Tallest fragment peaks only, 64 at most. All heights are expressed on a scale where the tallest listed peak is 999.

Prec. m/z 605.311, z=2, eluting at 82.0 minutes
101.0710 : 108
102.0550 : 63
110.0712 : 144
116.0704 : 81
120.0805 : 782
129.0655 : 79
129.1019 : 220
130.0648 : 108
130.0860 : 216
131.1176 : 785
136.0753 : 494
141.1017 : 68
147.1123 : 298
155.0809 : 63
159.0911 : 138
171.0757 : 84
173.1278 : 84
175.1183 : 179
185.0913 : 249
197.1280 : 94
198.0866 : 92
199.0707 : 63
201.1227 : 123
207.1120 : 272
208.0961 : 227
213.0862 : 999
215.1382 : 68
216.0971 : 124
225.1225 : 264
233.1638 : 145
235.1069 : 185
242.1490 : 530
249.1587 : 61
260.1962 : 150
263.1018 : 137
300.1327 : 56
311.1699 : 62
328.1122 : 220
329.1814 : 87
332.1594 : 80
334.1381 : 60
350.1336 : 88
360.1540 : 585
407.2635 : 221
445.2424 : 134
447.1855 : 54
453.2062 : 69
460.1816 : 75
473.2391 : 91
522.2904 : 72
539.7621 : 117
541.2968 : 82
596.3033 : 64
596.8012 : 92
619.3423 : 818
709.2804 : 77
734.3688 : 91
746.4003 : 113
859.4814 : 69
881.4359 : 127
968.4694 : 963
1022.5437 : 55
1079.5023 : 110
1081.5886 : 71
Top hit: LQSFDPDFLK (prob. 0.99)
Modifications: none
Elemental formula: C57H84N12O17
Intensity explained: 67%
Bonds covered: 8 of 9
Source protein: Probable arginine--tRNA ligase, cytoplasmic (Bma-rars-1, A0A1P6BYH0)
Position in protein: 359-368
Taxon: Brugia malayi
Stretches of unproven order: L1-Q2
Assignments:
101.0710,imm Q
120.0805,imm F
129.1019,y1-H2O
130.0860,y1-NH3
147.1123,y1
185.0913,int. DP-CO
198.0866,int. QS-H2O
207.1120,int. SF-CO
213.0862,int. DP
216.0971,int. QS
225.1225,b2-NH3
235.1069,int. SF
242.1490,b2
260.1962,y2
263.1018,int. FD
311.1699,b3-H2O
328.1122,int. DPD
329.1814,b3
350.1336,int. SFD
360.1540,int. FDP
407.2635,y3
447.1855,int. SFDP
473.2391,int. PDFL
522.2904,y4
539.7621,y9-H2O²⁺
596.3033,parent-H2O²⁺
596.8012,parent-NH3²⁺
619.3423,y5
734.3688,y6
881.4359,y7
968.4694,y8
1079.5023,y9-NH3

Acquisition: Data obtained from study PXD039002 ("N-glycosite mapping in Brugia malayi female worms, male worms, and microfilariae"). Biological source: Brugia malayi. Sample conditions: material: microfilariae; time: microfilariae; treatment: PNGase F deglycosylation in 18O water; extract: total tryptic peptides (no enrichment). Peptides were produced with trypsin as the protease. Recorded with HCD fragmentation (instrument: Q Exactive).